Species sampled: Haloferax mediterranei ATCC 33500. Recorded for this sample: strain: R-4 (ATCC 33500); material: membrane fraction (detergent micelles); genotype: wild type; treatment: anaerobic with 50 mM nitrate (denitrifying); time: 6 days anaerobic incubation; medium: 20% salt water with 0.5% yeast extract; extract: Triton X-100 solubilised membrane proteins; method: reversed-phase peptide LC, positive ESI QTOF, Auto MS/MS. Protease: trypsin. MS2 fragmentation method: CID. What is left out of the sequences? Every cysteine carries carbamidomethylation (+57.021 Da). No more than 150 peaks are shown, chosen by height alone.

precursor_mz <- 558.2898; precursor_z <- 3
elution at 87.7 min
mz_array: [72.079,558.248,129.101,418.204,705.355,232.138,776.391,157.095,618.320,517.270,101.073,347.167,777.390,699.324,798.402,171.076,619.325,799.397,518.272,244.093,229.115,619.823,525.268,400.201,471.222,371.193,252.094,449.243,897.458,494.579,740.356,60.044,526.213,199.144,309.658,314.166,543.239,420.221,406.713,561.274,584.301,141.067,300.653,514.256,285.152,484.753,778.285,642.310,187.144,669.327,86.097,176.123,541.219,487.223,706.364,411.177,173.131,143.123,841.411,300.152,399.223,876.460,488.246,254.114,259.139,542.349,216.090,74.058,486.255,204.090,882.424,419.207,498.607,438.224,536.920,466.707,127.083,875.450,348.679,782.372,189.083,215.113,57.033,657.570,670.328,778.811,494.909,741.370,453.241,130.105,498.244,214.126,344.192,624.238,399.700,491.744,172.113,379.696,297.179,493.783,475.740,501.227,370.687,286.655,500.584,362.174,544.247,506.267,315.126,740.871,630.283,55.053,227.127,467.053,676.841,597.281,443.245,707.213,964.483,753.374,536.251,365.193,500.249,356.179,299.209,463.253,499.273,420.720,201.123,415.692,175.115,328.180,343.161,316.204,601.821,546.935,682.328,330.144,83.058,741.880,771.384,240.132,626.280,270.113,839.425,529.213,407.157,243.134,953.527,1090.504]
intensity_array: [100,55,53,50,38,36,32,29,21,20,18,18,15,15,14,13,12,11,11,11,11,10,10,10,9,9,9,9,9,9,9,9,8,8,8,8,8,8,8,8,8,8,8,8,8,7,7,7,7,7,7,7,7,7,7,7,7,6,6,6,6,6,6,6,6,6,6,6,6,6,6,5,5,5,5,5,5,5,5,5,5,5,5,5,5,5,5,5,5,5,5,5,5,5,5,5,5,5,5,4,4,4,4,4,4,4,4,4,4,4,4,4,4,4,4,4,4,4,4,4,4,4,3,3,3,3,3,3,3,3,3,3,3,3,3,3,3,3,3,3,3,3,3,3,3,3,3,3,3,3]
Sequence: GVQDALDVVASTVADGR - 99%
Monoisotopic mass: 1671.8428 Da; Matched intensity: 51%; Bonds covered: 14 of 16; Stretches of unproven order: G1-V2, D4-A5
Assignments: 175.12 y1+ +R; 232.14 y2+ +G; 347.17 y3+ +D; 418.20 y4+ +A; 517.27 y5+ +V; 259.14 y5++; 618.32 y6+ +T; 309.66 y6++; 705.36 y7+ +S; 776.39 y8+ +A; 875.45 y9+ +V; 438.22 y9++; 601.82 y12++ +LDV; 157.10 b2+ +GV; 285.15 b3+ +Q; 471.22 b5+ +DA; 584.30 b6+ +L; 699.32 b7+ +D; 798.40 b8+ +V; 897.46 b9+ +V; 214.13 y2-H2O+; 215.11 y2-NH3+; 330.14 y3-NH3+; 400.20 y4-H2O+; 500.25 y5-NH3+; 300.65 y6-H2O++; 379.70 y8-H2O++; 129.10 a2+; 199.14 internal VV; 201.12 internal TV; 244.09 internal QD; 300.15 internal DAL; 315.13 internal QDA; 343.16 internal VQD; 399.22 internal ALDV; 60.04 immonium S; 72.08 immonium V; 86.10 immonium L/I; 130.11 a2+ isotope; 419.21 y4+ isotope; 518.27 y5+ isotope; 619.33 y6+ isotope; 706.36 y7+ isotope; 777.39 y8+ isotope